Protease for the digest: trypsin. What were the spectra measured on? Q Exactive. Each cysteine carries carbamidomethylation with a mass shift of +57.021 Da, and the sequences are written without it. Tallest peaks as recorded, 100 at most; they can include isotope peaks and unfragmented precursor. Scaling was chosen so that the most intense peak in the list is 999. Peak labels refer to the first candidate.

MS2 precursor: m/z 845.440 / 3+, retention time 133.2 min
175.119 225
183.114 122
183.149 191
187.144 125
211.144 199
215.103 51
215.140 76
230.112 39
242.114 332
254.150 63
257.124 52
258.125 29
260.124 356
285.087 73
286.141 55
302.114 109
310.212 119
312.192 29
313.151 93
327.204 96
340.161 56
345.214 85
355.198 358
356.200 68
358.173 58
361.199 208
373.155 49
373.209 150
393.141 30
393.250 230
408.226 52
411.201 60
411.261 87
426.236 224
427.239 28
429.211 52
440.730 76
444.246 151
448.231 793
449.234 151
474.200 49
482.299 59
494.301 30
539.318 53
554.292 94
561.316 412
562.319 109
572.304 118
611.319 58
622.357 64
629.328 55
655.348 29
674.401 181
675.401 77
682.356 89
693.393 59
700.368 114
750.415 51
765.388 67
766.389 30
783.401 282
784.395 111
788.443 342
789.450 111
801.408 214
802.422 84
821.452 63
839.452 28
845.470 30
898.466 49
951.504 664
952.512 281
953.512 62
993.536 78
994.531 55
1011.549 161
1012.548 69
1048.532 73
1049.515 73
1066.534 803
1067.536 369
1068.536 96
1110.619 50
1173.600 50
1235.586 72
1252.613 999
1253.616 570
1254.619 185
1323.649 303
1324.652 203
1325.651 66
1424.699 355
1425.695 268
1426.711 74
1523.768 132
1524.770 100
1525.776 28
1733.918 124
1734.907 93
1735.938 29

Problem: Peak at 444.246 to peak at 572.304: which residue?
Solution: The gap amounts to 128.058; the matching residue is glutamine (Q) at residue mass 128.059.

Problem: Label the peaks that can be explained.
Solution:
175.119: y1
183.149: internal PI-CO
187.144: internal TI-CO
211.144: internal PI
215.140: internal TI
230.112: internal GAT
242.114: b3-H2O
257.124: internal AQG
258.125: internal AW
260.124: b3
302.114: internal WD
310.212: internal PIV
312.192: internal TPI
345.214: a4
355.198: b4-H2O
356.200: b4-H2O iso1
358.173: internal QGAT
361.199: y2
373.155: internal AWD
373.209: b4
393.141: internal DYN
411.261: internal TPIV
426.236: b5-H2O
427.239: b5-H2O iso1
444.246: b5
448.231: y3
449.234: y3 iso1
474.200: internal TAWD
482.299: internal PIVTA
554.292: b6-H2O
561.316: y4
562.319: y4 iso1
572.304: b6
611.319: b7-H2O
629.328: b7
674.401: y5
675.401: y5 iso1
682.356: b8-H2O
700.368: b8
783.401: b9-H2O
788.443: y6
789.450: y6 iso1
801.408: b9
898.466: b10
951.504: y7
952.512: y7 iso1
953.512: y7 iso2
993.536: b11-H2O
994.531: b11-H2O iso1
1011.549: b11
1012.548: b11 iso1
1048.532: y8-H2O
1049.515: y8-NH3
1066.534: y8
1067.536: y8 iso1
1068.536: y8 iso2
1110.619: b12
1235.586: y9-NH3
1252.613: y9
1253.616: y9 iso1
1254.619: y9 iso2
1323.649: y10
1324.652: y10 iso1
1325.651: y10 iso2
1424.699: y11
1425.695: y11 iso1
1523.768: y12
1524.770: y12 iso1
1525.776: y12 iso2
1733.918: y14
1734.907: y14 iso1

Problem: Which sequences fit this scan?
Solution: SATIAQGATPIVTAWDYNLLSWR [almost certain]